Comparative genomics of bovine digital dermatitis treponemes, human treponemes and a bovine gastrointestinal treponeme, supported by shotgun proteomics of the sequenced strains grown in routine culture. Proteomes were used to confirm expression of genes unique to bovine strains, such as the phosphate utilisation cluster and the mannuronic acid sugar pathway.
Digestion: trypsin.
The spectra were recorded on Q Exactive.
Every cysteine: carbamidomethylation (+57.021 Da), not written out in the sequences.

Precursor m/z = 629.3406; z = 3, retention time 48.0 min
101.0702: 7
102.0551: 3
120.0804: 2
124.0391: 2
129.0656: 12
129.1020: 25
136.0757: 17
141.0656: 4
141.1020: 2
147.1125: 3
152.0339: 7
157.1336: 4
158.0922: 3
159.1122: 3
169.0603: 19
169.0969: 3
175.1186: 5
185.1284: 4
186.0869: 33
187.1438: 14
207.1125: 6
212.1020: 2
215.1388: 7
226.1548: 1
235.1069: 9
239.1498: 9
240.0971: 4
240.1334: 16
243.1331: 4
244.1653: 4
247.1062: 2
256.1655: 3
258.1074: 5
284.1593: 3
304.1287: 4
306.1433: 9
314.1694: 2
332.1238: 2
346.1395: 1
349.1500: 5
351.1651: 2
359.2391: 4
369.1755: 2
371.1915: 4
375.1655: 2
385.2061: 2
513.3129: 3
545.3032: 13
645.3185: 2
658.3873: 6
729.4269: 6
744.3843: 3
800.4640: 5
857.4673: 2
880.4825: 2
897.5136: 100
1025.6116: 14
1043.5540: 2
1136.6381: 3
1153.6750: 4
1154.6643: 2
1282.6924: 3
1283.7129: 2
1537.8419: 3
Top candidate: GQYAALEQKPAAIGELAR
Estimated confidence: confident
PTMs: none
Molecular formula: C83H136N24O26
Calculated mass: 1885.0058 Da
Precursor mass error: -3.1 ppm
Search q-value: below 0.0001
From protein: Peptidase M16C associated domain-containing protein (HMPREF9195_02076, A0AA87TE74)
Protein positions: 744-761
Order not fixed by the main ion series: G1-Q2, A4-L6, G14-E15, L16-A17
Annotated peaks: 897.5136 y9, 186.0869 b2, 169.0603 b2-NH3, 136.0757 Imm-Y, 240.1334 int. PAA, 1025.6116 y10, 545.3032 y5, 235.1069 int. YA, 306.1433 int. YAA, 215.1388 int. LE-CO, 101.0702 Imm-Q, 207.1125 int. YA-CO, 729.4269 y7, 658.3873 y6, 175.1186 y1, 258.1074 int. EQ, 349.1500 b3, 800.4640 y8, 240.0971 int. EQ-H2O, 157.1336 int. AL-CO, 185.1284 int. AL, 371.1915 int. LEQ, 359.2391 y3, 1153.6750 y11, 243.1331 int. LE, 513.3129 y10^2+, 169.0969 int. PA, 158.0922 a2, 1136.6381 y11-NH3, 1282.6924 y12, 256.1655 int. AAL, 102.0551 Imm-E, 880.4825 y9-NH3, 141.1020 int. PA-CO, 314.1694 int. ALE, 332.1238 b3-NH3, 385.2061 int. AALE, 226.1548 int. KP